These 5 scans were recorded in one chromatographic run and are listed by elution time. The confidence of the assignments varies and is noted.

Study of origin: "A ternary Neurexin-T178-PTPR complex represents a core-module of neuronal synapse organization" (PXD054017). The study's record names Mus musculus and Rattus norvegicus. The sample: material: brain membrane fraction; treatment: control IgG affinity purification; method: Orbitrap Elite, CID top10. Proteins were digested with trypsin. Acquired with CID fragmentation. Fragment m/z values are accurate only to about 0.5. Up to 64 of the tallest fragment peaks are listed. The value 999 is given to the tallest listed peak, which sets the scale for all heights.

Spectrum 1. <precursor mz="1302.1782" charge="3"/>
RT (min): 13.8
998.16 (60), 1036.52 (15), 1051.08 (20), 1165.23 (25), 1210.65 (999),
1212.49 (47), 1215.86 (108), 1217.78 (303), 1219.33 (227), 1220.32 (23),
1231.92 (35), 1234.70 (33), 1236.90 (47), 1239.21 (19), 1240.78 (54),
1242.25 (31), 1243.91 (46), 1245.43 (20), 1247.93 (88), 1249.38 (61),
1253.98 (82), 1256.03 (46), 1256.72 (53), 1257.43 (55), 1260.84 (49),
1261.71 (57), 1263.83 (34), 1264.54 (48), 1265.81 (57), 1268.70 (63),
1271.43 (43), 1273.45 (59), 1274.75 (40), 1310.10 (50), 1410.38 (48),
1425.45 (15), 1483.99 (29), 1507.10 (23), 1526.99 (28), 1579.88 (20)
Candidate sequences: unknown

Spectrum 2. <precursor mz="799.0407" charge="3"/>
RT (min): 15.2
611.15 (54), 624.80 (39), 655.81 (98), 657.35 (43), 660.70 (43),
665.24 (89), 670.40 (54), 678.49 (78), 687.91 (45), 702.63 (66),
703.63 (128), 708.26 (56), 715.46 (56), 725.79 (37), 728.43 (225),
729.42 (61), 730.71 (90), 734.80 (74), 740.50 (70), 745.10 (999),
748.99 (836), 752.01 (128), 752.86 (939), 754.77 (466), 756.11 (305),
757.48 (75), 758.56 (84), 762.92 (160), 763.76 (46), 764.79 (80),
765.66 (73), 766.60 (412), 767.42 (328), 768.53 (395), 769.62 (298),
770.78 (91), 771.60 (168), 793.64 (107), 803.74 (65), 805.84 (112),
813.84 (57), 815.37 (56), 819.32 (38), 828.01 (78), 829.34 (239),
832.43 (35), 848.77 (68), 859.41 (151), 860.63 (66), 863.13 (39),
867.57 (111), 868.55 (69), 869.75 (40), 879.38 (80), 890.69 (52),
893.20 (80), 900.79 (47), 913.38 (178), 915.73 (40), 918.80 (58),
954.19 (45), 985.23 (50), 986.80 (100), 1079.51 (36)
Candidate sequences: none found

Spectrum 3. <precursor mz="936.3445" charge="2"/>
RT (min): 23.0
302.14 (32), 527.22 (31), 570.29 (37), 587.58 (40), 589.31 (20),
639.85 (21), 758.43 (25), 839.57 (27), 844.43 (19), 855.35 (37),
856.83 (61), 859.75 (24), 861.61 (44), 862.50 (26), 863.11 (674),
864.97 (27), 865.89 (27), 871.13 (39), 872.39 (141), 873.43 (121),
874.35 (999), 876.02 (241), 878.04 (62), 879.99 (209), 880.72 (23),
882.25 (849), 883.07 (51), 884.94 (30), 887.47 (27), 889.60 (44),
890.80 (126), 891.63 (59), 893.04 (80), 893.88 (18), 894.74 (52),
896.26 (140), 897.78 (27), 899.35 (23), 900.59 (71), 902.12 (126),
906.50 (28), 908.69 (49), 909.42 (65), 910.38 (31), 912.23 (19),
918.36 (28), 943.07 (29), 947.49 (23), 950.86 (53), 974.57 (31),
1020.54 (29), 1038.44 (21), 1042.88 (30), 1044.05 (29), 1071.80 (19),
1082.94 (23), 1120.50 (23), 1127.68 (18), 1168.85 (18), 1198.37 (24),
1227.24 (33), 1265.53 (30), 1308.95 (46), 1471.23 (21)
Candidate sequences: no peptide assigned

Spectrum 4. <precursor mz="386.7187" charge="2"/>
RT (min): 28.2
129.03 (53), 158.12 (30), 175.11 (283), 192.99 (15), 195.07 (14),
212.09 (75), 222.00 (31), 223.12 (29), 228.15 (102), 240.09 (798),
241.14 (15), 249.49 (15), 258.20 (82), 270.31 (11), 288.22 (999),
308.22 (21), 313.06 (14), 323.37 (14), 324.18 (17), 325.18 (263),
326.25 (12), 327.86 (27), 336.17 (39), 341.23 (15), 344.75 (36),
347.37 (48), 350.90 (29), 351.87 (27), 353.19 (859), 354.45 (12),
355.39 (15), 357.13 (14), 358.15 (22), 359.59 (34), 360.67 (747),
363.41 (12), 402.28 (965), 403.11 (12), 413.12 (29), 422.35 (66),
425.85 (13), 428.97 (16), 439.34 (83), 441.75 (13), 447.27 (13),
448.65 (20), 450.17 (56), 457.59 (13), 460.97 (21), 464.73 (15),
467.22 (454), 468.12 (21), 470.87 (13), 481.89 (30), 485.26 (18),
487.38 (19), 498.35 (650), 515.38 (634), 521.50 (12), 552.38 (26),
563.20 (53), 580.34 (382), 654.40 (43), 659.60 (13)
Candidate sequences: none found

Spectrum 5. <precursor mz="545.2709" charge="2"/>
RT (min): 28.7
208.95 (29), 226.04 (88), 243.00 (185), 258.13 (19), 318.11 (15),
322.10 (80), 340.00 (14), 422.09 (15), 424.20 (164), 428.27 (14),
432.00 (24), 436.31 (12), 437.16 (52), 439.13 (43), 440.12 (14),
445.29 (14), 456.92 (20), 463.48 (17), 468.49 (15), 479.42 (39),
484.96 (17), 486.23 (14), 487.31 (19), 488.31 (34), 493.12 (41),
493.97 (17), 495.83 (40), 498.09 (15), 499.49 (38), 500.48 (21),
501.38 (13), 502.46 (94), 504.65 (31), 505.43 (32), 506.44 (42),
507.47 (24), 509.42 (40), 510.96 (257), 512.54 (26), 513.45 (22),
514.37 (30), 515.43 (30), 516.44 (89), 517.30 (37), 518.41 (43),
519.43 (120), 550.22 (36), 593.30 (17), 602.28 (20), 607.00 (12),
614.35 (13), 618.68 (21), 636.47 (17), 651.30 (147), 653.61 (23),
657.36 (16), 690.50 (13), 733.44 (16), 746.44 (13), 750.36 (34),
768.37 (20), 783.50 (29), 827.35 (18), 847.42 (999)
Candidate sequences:
1. NQPVTLDM[Oxidation]R, near certain, 99%
Mods: oxidation on M8
Formula: C44H76N14O16S
Marked peaks: y3 +DM[Oxidation]R (437.16), y4 +L (550.22), y5 +T (651.30), y7 +PV (847.42), y7 2+ (424.20), y8 2+ +Q (488.31), b2 +NQ (243.00), b4 +PV (439.13), b7 +TLD (768.37), b2-NH3 (226.04), b4 13C (440.12)